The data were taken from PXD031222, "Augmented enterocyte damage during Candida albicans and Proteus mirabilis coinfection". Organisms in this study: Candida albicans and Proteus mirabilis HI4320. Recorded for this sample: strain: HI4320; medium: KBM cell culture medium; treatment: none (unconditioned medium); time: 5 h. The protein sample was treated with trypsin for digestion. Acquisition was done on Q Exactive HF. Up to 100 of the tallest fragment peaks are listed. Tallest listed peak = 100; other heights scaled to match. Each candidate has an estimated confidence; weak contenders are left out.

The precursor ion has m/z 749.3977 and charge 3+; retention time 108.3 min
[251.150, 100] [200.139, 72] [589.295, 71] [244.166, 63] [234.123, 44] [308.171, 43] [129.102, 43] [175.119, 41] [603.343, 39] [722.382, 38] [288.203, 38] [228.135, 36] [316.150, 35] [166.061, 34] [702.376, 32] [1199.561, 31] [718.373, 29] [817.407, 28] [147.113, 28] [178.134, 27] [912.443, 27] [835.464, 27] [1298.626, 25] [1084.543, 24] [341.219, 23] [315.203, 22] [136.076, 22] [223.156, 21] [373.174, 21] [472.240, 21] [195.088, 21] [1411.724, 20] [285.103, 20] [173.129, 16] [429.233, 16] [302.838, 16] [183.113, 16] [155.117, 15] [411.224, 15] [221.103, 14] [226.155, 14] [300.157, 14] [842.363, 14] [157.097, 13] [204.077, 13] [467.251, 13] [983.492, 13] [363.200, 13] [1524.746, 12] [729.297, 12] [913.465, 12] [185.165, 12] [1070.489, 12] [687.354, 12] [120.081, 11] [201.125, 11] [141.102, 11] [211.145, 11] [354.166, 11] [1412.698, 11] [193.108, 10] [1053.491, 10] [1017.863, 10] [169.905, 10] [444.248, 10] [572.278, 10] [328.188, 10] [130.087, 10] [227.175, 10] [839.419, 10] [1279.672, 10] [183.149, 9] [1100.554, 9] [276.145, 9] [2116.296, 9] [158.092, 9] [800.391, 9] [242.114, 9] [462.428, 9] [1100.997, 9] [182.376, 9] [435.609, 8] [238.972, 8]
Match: LHGVTDVILVDTAGHDSVELR (prob. 99%)
Calculated mass: 2245.1703 Da
Precursor error: +0.4 ppm
Matched intensity: 35%
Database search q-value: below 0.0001
Protein match: Plasmid stability/partitioning protein (PMIP34, B1VJ75)
Residues: 75-95
Species: Proteus mirabilis
Order not shown by the fragments: L1-H2, V4-V7, G14-H15, S17-E19
Labelled peaks: y1 = 175.119 | y2 = 288.203 | y5 = 603.343 | y6 = 718.373 | y8 = 912.443 | y9 = 983.492 | y10 = 1084.543 | y11 = 1199.561 | y12 = 1298.626 | y13 = 1411.724 | b2 = 251.150 | b3 = 308.171 | b7 = 722.382 | b8 = 835.464 | y1-NH3 = 158.092 | a2 = 223.156 | int VTD = 316.150 | int DVI = 328.188 | int GVTD = 373.174 | int TDVI = 429.233
Probably mixed in: NLLAQGHYLESTVDIPESTR/3 at m/z 748.38, with b2 = 228.135 | b3 = 341.219 | y3 = 363.200 | y5 = 589.295 | y6 = 702.376 | y7 = 817.407